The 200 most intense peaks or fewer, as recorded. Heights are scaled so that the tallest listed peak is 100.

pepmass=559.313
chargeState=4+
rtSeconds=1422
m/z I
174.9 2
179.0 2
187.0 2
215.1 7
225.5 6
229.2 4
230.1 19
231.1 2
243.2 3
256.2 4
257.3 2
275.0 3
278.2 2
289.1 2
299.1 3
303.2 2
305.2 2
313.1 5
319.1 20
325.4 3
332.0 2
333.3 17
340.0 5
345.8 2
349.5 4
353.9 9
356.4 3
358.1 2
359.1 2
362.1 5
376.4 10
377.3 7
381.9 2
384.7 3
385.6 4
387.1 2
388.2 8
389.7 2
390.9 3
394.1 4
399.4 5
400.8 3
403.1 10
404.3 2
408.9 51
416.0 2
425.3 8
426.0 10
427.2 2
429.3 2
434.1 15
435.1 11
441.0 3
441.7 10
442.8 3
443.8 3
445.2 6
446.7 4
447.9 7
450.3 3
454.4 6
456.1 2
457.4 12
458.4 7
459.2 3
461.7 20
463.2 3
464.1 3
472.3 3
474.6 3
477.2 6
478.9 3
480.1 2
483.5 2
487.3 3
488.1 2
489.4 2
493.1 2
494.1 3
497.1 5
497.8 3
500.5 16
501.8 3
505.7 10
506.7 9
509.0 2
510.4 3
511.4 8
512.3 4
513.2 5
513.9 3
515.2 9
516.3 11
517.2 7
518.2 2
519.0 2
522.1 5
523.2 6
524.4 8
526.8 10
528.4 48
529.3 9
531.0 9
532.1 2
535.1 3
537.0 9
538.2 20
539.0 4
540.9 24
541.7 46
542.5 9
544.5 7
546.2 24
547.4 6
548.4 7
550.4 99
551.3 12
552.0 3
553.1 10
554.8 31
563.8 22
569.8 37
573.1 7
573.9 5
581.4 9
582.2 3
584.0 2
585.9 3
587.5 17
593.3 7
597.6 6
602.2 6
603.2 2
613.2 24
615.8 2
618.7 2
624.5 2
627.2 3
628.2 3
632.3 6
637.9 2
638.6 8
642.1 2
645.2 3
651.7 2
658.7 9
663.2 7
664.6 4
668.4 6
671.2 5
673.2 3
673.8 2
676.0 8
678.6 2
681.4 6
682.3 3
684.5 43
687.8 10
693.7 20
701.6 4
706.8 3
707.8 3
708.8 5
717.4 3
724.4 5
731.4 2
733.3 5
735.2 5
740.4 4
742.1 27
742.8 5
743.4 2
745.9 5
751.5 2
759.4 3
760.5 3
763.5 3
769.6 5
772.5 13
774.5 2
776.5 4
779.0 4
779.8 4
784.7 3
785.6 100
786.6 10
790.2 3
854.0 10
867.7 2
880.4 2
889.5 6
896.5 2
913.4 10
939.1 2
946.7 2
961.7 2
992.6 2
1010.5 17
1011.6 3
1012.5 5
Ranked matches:
1) K(tmt)VAHSDK(tmt)PGSTSTASFR (95%)
Elemental formula: C91[13C]8H162N26[15N]2O30 | Stretches of unproven order: K1-A3, G9-T11, T13-R17
Annotated peaks:
y5 581.4
y6 668.4
y9 913.4
y10 1010.5
y10++ 505.7
y11++ 684.5
y12++ 742.1
y13++ 785.6
y14++ 854.0
y14+++ 569.8
b3 528.4
b4++ 333.3
b7++ 613.2
a3 500.5
b2 or y9++ 457.4
prec-H2O++++ 554.8
b3 iso1 529.3
y5 iso1 582.2
y10 iso1 1011.6

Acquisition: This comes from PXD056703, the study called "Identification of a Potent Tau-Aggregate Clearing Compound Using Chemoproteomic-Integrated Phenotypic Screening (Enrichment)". Organism(s): Homo sapiens. Live SH-SY5Y cells treated with probe (5 µM) ± competitor (25 µM) 30 min; lysis, CuAAC click to biotin-azide, MeOH/CHCl3 precipitation, reduction/alkylation, streptavidin enrichment, on-bead trypsin digestion, TMT labelling, fractionation; Orbitrap Fusion Lumos. The sample: strain: SH-SY5Y; material: cell lysate; extract: streptavidin enrichment of probe-labelled proteins. Peptides were produced with trypsin as the protease. For these measurements the instrument was Orbitrap Fusion Lumos and fragmentation was done by CID. Low-resolution MS/MS; allow 0.5 m/z on fragment masses.